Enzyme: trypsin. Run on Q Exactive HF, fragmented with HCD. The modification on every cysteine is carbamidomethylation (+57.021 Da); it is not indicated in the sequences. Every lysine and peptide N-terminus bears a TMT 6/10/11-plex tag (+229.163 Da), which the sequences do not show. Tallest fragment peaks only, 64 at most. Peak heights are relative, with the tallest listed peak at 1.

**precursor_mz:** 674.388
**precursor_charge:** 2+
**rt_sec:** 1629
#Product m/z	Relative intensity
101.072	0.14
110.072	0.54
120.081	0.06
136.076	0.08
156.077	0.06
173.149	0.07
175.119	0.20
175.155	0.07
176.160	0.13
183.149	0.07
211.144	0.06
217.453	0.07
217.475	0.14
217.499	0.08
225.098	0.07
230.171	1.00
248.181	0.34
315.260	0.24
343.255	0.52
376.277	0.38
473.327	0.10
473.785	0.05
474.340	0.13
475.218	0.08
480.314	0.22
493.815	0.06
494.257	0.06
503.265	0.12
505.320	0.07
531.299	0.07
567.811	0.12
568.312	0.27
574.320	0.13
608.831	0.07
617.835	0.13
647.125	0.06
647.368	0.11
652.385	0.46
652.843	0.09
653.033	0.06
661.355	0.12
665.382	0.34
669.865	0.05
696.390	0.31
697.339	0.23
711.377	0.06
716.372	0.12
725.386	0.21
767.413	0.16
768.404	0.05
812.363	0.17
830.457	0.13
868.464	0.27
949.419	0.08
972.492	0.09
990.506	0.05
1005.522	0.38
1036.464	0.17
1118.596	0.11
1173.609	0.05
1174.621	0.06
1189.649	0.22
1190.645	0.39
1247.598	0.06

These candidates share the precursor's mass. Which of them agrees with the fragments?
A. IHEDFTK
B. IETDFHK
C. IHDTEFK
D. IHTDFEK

D, peptide IHTDFEK.

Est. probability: 99%
Annotated peaks: 110.072 immonium H, 120.081 immonium F, 230.171 cleaved tag, 315.260 a1, 343.255 b1, 376.277 y1, 480.314 b2, 494.257 y6-H2O++, 503.265 y6++, 505.320 y2, 652.385 y3, 665.382 p-H2O++, 696.390 b4, 767.413 y4, 868.464 y5, 972.492 b6, 1005.522 y6